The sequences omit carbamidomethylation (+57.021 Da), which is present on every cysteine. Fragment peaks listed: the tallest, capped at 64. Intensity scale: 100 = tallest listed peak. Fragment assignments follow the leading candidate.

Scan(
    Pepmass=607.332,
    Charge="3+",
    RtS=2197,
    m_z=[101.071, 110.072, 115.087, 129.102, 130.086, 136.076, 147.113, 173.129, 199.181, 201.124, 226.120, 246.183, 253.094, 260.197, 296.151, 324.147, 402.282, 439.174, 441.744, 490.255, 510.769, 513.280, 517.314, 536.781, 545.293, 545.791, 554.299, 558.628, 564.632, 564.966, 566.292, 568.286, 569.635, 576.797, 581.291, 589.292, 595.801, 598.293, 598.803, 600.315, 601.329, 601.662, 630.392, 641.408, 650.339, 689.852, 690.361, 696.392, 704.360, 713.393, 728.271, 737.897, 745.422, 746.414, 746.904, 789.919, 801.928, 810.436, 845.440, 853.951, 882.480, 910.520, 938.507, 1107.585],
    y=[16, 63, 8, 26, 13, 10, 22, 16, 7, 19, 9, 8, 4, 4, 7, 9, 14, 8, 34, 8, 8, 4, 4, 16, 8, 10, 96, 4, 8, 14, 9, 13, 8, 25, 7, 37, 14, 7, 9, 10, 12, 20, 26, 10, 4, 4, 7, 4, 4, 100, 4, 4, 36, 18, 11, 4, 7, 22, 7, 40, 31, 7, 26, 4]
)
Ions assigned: 101.071 = imm Q, 110.072 = imm H, 129.102 = y1-H2O, 130.086 = y1-NH3, 147.113 = y1, 173.129 = a2, 201.124 = b2, 226.120 = int. PQ, 246.183 = y2, 253.094 = int. HD, 402.282 = y3, 441.744 = y7^2+, 513.280 = int. QLRD, 517.314 = y4, 545.293 = y9-H2O^2+, 545.791 = y9-NH3^2+, 554.299 = y9^2+, 569.635 = y14^3+, 595.801 = b10^2+, 601.329 = p-H2O^3+, 601.662 = p-NH3^3+, 630.392 = y5, 713.393 = b6, 737.897 = y12-NH3^2+, 745.422 = y6, 746.414 = y12^2+, 801.928 = y13-NH3^2+, 845.440 = y14-NH3^2+, 853.951 = y14^2+, 882.480 = y7, 938.507 = b8, 1107.585 = y9
Best candidate: LSQLRDPQHDLDRVK
Confidence in the match: 0.99
Next best: -
Matched intensity: 70%; Backbone bonds with an ion: 11 of 14; Measured neutral mass: 1818.974 Da

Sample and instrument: The material is from Homo sapiens. Recorded for this sample: method: Q Exactive, LC-MS/MS. Fragmentation mode: HCD.